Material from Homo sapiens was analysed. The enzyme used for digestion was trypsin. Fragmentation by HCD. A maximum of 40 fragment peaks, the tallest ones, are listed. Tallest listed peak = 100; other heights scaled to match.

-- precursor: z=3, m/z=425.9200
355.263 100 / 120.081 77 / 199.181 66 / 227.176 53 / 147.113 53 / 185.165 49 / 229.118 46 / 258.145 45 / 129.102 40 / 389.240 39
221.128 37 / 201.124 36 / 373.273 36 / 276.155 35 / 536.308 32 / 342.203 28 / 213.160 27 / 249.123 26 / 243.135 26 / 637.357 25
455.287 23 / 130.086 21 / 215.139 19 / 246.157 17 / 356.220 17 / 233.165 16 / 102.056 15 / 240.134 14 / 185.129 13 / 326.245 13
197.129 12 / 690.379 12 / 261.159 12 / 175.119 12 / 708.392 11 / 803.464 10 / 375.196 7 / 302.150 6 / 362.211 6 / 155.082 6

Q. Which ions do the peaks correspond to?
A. 147.113 -> y1 +K | 276.155 -> y2 +E | 389.240 -> y3 +L | 536.308 -> y4 +F | 637.357 -> y5 +T | 708.392 -> y6 +A | 227.176 -> b2 +IL | 326.245 -> b3 +V | 455.287 -> b4 +E | 129.102 -> y1-H2O | 130.086 -> y1-NH3 | 258.145 -> y2-H2O | 690.379 -> y6-H2O | 803.464 -> y7-H2O | 199.181 -> a2 | 185.129 -> int. LA | 185.165 -> int. LV-CO | 201.124 -> int. VE-CO | 213.160 -> int. LV | 215.139 -> int. EL-CO | 221.128 -> int. TF-CO | 229.118 -> int. VE | 233.165 -> int. FL-CO | 243.135 -> int. EL | 249.123 -> int. TF | 261.159 -> int. FL | 342.203 -> int. LVE | 362.211 -> int. TFL | 102.056 -> imm. E | 120.081 -> imm. F

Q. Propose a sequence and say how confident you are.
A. ILVELATFLEK
How sure: fairly high, 90%